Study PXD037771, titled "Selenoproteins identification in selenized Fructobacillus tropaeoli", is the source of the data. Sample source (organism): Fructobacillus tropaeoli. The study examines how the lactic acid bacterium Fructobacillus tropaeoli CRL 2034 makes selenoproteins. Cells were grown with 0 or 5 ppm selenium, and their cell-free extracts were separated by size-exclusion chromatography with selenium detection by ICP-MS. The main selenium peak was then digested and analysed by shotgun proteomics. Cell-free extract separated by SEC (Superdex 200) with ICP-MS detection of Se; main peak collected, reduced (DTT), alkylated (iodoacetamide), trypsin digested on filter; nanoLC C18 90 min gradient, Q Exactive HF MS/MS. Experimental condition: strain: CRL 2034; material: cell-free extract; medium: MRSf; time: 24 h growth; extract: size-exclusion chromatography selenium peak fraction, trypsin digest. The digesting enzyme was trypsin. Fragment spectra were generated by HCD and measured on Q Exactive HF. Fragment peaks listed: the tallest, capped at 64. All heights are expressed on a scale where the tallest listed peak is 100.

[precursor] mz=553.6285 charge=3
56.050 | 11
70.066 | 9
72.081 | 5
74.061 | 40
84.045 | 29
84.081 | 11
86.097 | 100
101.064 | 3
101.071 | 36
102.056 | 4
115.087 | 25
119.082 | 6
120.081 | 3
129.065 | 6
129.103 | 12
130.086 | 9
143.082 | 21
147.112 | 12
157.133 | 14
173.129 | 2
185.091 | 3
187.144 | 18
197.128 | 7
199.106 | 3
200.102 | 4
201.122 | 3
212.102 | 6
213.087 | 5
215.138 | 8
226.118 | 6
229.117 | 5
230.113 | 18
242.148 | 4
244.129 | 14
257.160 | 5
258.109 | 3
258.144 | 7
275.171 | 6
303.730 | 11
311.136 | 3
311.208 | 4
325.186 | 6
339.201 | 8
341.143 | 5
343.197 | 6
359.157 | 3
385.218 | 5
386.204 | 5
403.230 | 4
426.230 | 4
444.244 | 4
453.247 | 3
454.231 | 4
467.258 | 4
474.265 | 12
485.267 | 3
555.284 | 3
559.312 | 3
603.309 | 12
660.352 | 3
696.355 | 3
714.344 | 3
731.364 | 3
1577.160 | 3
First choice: AATLQTQLTQEAQQK
Match probability: 0.99
Alternative assignments: n/a
Calculated mass: 1657.8635 Da; Precursor error: +0.1 ppm; Explained intensity: 80%; Cleavages seen: 9 of 14; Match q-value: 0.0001; Observed mass: 1657.864 Da; Stretches of unproven order: L4-Q5, T6-T9
Annotated peaks: 86.097 (imm L/I), 74.061 (y1^2), 101.071 (imm Q), 84.045 (imm E-18), 115.087 (a2), 143.082 (b2), 230.113 (int(QT)), 187.144 (int(TL-28)), 244.129 (b3), 129.103 (y1-18), 474.265 (y4), 147.112 (y1), 603.309 (y5), 84.081 (imm K-17), 130.086 (y1-17), 215.138 (int(TL)), 339.201 (b4-18), 258.144 (y2-17), 197.128 (int(TL-18)), 226.118 (b3-18), 275.171 (y2), 343.197 (int(TLQ)), 325.186 (int(TLQ-18)), 212.102 (int(QT-18)), 257.160 (y2-18), 385.218 (y3-18), 386.204 (y3-17), 341.143 (int(TQE-18)), 200.102 (int(AQ)), 242.148 (int(LQ)), 403.230 (y3), 467.258 (b5-18), 102.056 (imm E), 444.244 (int(TLQT)), 714.344 (y6-17), 258.109 (int(QE)), 485.267 (b5), 359.157 (int(TQE)), 731.364 (y6)